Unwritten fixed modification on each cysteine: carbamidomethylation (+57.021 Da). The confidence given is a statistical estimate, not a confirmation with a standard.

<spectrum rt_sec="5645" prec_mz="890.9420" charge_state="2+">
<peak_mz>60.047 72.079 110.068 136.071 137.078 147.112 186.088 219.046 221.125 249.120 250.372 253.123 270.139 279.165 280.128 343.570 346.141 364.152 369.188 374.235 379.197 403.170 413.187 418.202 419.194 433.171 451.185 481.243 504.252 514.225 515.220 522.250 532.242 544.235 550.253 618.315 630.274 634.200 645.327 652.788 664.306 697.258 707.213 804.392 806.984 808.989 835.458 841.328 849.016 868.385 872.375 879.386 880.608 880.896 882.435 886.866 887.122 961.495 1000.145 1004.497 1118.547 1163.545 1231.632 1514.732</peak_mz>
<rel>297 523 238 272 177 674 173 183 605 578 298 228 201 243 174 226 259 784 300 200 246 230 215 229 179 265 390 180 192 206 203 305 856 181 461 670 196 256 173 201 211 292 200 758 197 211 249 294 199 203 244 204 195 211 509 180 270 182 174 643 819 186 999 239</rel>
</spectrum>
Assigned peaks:
| m/z | ion |
|---|---|
| 72.079 | imm(V) |
| 147.112 | y1 |
| 221.125 | a2 |
| 249.120 | b2 |
| 346.141 | b3-H2O |
| 364.152 | b3 |
| 374.235 | y3 |
| 433.171 | b4-H2O |
| 451.185 | b4 |
| 532.242 | b5-H2O |
| 550.253 | b5 |
| 618.315 | y5 |
| 645.327 | b6-H2O |
| 804.392 | y6 |
| 882.435 | prec-NH3++ |
| 1004.497 | y8 |
| 1118.547 | y9 |
| 1231.632 | y10 |
| 1514.732 | y13-H2O |
Top candidate: TFDSVLNTVWEDNLK
Match probability: 99%
Calculated monoisotopic mass: 1779.8679 Da
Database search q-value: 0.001
Source protein: A-type ATP synthase subunit E (atpE, I3R1C8)
Residues: 170-184
Measured neutral mass: 1779.869 Da
Residues whose order the peaks leave open: T1-F2, T8-V9, E11-D12, N13-L14

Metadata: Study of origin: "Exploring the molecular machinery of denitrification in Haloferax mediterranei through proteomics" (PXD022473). Sample from Haloferax mediterranei ATCC 33500. Recorded for this sample: strain: R-4 (ATCC 33500); material: membrane fraction (detergent micelles); genotype: wild type; treatment: anaerobic with 50 mM nitrate (denitrifying); time: 6 days anaerobic incubation; medium: 20% salt water with 0.5% yeast extract; extract: Triton X-100 solubilised membrane proteins; method: reversed-phase peptide LC, positive ESI QTOF, Auto MS/MS. The peptides result from digestion with trypsin. Fragmentation method: CID.